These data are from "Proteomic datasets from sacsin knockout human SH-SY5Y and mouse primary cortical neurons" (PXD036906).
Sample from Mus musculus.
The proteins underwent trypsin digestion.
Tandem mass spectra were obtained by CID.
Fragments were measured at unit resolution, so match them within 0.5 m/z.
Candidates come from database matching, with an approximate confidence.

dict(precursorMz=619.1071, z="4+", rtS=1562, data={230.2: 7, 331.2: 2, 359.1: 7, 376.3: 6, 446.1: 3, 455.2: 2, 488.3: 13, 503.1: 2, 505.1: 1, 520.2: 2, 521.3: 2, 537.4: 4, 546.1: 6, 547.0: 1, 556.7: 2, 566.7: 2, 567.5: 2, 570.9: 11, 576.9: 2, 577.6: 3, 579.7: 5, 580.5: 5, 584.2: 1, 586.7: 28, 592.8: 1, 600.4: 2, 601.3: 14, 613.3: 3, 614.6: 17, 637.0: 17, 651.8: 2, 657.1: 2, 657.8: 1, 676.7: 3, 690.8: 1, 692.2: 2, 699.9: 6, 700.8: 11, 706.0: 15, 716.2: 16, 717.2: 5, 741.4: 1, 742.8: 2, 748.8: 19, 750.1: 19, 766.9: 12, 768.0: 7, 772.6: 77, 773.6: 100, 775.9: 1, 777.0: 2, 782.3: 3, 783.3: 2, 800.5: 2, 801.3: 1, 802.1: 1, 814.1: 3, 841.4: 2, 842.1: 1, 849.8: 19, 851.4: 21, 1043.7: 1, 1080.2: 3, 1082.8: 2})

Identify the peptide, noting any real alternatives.
[TMT6plex]-ESGDK[TMT6plex]PEAQK[TMT6plex]PNEK[TMT6plex]
Reliability: 99%

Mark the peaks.
* 586.7 = b10^3
* 750.1 = y9^2
* 614.6 = parent-H2O^4
* 637.0 = b8^2 or y7^2
* 716.2 = y4
* 706.0 = y13^3
* 488.3 = b5^2 or y2-NH3
* 700.8 = b9^2
* 376.3 = y1
* 717.2 = y4 13C
* 446.1 = b2
* 503.1 = b3
* 331.2 = a1

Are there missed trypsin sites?
Zero.

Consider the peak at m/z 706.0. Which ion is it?
Identity of m/z 706.0: y13^3 - the last 13 residues (SGDKPEAQKPNEK), charge 3+.

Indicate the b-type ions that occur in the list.
b2, b3, b9 and b10.